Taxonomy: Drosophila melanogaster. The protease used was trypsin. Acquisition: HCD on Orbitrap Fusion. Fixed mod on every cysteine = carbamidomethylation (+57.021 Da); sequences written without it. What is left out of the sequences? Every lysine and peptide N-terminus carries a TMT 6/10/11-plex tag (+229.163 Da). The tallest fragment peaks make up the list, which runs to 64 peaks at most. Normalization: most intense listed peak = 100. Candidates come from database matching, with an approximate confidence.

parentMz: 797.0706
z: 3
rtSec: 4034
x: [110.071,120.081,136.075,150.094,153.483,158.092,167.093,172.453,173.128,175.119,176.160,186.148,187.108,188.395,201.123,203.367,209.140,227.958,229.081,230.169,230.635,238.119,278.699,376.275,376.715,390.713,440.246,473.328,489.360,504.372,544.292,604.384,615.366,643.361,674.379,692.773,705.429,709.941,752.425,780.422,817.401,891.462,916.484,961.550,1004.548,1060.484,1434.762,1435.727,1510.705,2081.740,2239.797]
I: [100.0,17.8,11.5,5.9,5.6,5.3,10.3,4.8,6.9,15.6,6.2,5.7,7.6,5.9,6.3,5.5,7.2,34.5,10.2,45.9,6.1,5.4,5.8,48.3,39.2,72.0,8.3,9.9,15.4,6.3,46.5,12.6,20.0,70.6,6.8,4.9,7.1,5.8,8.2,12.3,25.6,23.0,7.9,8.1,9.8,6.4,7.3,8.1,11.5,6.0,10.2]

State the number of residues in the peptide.
The peptide has 17 residues.

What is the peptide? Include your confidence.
{"GEQVHVFEDDLGDDDIK": 0.99}

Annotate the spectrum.
376.275 y1 +K; 489.360 y2 +I; 604.384 y3 +D; 891.462 y6 +GDD; 1004.548 y7 +L; 1510.705 y11; 544.292 b3 +GEQ; 643.361 b4 +V; 780.422 b5 +H; 390.713 b5²⁺; 440.246 b6²⁺ +V; 817.401 y5-NH3; 615.366 a4; 752.425 a5; 110.071 immonium H; 120.081 immonium F; 230.169 intact tag

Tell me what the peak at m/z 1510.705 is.
That peak, m/z 1510.705, is y11: the last 11 residues (FEDDLGDDDIK), charge 1+.

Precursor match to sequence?
The mass error is +2.0 ppm, as the calculated m/z is 797.0690.

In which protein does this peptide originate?
Vitellogenin receptor Yl (yl, P98163), residues 860 to 876 (other genes whose proteins hold it: 1).